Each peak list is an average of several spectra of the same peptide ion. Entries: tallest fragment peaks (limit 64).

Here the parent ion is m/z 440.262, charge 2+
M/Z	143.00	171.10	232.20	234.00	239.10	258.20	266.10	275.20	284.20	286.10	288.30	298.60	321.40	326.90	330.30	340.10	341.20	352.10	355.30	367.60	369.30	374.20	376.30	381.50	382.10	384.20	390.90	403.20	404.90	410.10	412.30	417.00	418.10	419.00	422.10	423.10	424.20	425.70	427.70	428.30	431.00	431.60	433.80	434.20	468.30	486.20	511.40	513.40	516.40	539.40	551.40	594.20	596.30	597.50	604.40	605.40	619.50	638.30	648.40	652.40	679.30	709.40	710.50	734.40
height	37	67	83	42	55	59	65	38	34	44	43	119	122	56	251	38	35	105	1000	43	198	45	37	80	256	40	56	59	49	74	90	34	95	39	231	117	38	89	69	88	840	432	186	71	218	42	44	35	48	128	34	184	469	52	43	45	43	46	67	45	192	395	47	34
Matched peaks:
232.20  y2
369.30  y3
468.30  y4
539.40  y5
596.30  y6
709.40  y7
355.30  y7++
171.10  b2
284.20  b3
412.30  b5
511.40  b6
648.40  b7
431.00  precursor-H2O++
710.50  y7 13C
Match: AVLGAVHGR (confident)
Modified residues: none; Calculated monoisotopic mass: 878.5086 Da; Share of listed intensity explained: 47%; Order taken from the database: A1-V2, G8-R9

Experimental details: The biological material was derived from Rattus norvegicus. Which fragmentation method? CID. Fragments were measured at unit resolution, so match them within 0.5 m/z.